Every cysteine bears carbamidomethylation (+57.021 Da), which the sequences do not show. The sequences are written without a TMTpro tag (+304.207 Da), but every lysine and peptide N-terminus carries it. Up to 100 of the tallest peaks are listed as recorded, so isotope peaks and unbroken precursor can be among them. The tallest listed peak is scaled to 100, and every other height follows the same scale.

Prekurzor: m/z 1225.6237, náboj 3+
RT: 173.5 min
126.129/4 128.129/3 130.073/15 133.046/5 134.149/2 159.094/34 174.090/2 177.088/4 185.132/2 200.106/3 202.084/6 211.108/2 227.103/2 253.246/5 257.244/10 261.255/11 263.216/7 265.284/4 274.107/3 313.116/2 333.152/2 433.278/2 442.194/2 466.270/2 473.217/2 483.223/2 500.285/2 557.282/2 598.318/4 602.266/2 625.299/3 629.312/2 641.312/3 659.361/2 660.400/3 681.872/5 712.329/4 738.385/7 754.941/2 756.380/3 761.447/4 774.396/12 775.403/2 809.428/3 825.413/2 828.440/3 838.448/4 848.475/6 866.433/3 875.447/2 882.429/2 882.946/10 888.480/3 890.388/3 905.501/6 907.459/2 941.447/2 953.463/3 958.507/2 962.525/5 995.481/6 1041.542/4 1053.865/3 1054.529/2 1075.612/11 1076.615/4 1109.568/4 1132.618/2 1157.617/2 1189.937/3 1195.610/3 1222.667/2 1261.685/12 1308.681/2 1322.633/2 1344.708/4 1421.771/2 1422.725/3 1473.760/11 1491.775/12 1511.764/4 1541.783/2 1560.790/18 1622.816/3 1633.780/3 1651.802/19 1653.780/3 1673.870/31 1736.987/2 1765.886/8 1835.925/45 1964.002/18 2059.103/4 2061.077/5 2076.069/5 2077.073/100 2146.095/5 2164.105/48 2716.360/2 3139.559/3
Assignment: QVQTSGGLWTECIAQLSPEQQAAIQELLNSA
Est. probability: 0.99
Mass error: -2.4 ppm; Cleavages seen: 18 of 30
Assignments:
| m/z | ion |
|---|---|
| 126.13 | reporter ion |
| 128.13 | reporter ion |
| 134.15 | reporter ion |
| 159.09 | imm. W |
| 177.09 | y2 |
| 202.08 | internal-NS |
| 227.10 | internal-PE |
| 274.11 | y3-NH3 |
| 433.28 | b1 |
| 442.19 | internal-SPEQ |
| 473.22 | internal-CIAQ |
| 483.22 | internal-PEQQ |
| 629.31 | y6-NH3 |
| 660.40 | b3 |
| 756.38 | y7-H2O |
| 761.45 | b4 |
| 774.40 | y7 |
| 775.40 | y7 isotope |
| 848.48 | b5 |
| 888.48 | b6-NH3 |
| 905.50 | b6 |
| 958.51 | y9 |
| 962.53 | b7 |
| 1075.61 | b8 |
| 1076.62 | b8 isotope |
| 1157.62 | y11 |
| 1261.69 | b9 |
| 1344.71 | b10-H2O |
| 1473.76 | b11-H2O |
| 1491.78 | b11 |
| 1511.76 | y14 |
| 1633.78 | b12-H2O |
| 1651.80 | b12 |
| 1835.93 | b14 |
| 1964.00 | b15 |
| 2077.07 | b16 |
| 2146.10 | b17-H2O |
| 2164.11 | b17 |

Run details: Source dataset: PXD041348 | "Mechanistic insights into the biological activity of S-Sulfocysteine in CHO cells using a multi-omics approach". The material is from Cricetulus griseus. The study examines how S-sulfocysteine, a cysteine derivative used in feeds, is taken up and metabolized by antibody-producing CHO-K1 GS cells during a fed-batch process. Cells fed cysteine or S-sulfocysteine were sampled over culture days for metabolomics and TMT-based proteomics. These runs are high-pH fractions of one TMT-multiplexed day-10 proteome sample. Conditions of this sample: run type: fraction series; strain: CHO-K1 GS; material: cells; extract: tryptic peptides, high pH reversed-phase fraction; fraction: fraction 3. The proteins were cleaved with trypsin. MS used: timsTOF Pro.